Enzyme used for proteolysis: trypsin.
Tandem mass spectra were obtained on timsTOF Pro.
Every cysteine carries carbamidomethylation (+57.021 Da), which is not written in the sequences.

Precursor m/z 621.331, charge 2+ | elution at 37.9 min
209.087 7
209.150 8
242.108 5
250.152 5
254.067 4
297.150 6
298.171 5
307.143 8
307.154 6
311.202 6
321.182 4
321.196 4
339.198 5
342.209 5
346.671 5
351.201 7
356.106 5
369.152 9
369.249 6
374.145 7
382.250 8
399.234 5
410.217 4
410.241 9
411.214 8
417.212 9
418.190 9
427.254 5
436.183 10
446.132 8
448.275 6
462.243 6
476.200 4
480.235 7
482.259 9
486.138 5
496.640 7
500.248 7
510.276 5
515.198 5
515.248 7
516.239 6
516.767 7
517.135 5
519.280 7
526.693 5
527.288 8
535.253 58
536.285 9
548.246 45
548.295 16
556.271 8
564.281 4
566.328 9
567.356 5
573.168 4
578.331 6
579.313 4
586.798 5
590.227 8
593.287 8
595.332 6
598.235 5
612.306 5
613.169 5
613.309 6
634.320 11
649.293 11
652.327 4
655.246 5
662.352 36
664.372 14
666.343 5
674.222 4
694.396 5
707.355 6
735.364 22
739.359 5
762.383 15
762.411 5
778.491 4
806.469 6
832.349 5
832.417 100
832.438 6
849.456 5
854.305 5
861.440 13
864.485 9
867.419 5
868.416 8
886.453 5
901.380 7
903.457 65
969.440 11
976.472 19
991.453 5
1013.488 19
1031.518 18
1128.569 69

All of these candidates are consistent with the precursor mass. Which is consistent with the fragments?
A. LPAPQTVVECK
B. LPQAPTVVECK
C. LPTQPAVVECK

B = LPQAPTVVECK. Matches (b and y ions) = 8 for A, 12 for B and 7 for C.

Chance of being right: 0.99
Assigned peaks: 307.143 y2, 311.202 a3, 321.196 b3-H2O, 339.198 b3, 410.241 b4, 436.183 y3, 535.253 y4, 556.271 y10-NH3^2, 634.320 y5, 735.364 y6, 806.469 b8, 832.417 y7, 903.457 y8, 1031.518 y9, 1128.569 y10